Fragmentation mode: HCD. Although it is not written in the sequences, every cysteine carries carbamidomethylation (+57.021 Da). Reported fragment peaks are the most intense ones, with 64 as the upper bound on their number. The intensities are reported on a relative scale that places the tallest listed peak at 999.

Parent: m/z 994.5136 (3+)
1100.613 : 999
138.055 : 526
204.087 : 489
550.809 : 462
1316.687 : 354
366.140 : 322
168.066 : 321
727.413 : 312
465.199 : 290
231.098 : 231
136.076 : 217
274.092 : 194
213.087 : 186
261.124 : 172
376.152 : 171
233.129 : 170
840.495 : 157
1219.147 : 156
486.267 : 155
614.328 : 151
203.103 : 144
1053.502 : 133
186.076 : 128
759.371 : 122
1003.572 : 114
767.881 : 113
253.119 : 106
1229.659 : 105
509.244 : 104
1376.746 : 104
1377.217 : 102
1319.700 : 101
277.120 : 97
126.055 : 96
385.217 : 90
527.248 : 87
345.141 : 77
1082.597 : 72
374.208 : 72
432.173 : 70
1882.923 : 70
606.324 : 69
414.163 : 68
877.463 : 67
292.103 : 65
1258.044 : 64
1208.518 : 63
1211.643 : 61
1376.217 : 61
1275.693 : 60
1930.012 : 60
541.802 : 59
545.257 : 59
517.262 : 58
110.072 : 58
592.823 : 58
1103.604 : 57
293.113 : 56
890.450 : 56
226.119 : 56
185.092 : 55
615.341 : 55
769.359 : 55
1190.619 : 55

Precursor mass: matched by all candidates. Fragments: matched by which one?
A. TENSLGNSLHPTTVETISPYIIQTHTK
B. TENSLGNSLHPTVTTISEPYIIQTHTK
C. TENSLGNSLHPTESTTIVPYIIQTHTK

The answer is B.

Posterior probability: 99%
What each peak is:
m/z 1100.61: y9
m/z 550.81: y9++
m/z 1316.69: y11
m/z 727.41: y6
m/z 231.10: b2
m/z 136.08: Y immonium
m/z 213.09: b2-H2O
m/z 261.12: int(PY)
m/z 233.13: int(PY-CO)
m/z 840.50: y7
m/z 1219.15: y22++
m/z 486.27: y4
m/z 614.33: y5
m/z 203.10: a2
m/z 1053.50: b10
m/z 1003.57: y8
m/z 767.88: b15-H2O++
m/z 1229.66: y10
m/z 385.22: y3
m/z 527.25: b10++
m/z 345.14: b3
m/z 1082.60: y9-H2O
m/z 374.21: int(PYI)
m/z 432.17: b4
m/z 606.32: y10-H2O++
m/z 414.16: b4-H2O
m/z 1211.64: y10-H2O
m/z 1376.22: y25++
m/z 1275.69: y23++
m/z 541.80: y9-H2O++
m/z 545.26: b5
m/z 517.26: a5
m/z 110.07: H immonium
m/z 615.34: y10++
m/z 1190.62: y21++